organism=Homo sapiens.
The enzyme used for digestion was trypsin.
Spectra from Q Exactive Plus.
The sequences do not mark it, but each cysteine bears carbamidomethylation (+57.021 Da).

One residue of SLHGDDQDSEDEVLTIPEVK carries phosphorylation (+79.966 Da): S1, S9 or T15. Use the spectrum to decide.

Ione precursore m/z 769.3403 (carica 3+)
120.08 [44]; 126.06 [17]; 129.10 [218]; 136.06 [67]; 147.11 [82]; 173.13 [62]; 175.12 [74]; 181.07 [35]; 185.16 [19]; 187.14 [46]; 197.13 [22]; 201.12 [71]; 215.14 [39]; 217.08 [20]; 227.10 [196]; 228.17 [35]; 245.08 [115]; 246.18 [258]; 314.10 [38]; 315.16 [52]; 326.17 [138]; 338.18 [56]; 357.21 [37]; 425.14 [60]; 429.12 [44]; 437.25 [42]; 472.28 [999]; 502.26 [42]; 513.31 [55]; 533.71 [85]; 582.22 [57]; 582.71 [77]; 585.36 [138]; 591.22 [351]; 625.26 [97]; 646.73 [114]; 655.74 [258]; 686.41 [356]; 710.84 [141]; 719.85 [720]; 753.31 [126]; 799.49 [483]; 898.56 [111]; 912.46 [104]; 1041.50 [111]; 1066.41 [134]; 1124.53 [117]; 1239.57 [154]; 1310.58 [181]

Modified at S9: SLHGDDQDS[+79.9663]EDEVLTIPEVK. Take y6 at 686.41, y7 at 799.49 and y8 at 898.56: this evidence fits S9 and not T15. Judged by b2 at 201.12, b6 at 625.26 and b7 at 753.31, the fit is to S9 and not to S1.

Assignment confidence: secure, 99%
Assigned peaks:
- 472.28: y4
- 799.49: y7
- 686.41: y6
- 591.22: b11-H3PO4^2+
- 655.74: b12-H3PO4^2+
- 246.18: y2
- 129.10: y1-H2O
- 227.10: int PE
- 585.36: y5
- 326.17: int PEV
- 1066.41: b10-H3PO4
- 753.31: b7
- 245.08: int ED
- 898.56: y8
- 625.26: b6
- 533.71: b10-H3PO4^2+
- 147.11: y1
- 201.12: b2
- 173.13: a2
- 338.18: b3
- 187.14: int LT-CO
- 215.14: int LT
- 357.21: y3-H2O
- 228.17: y2-H2O
- 197.13: int LT-H2O
- 217.08: int ED-CO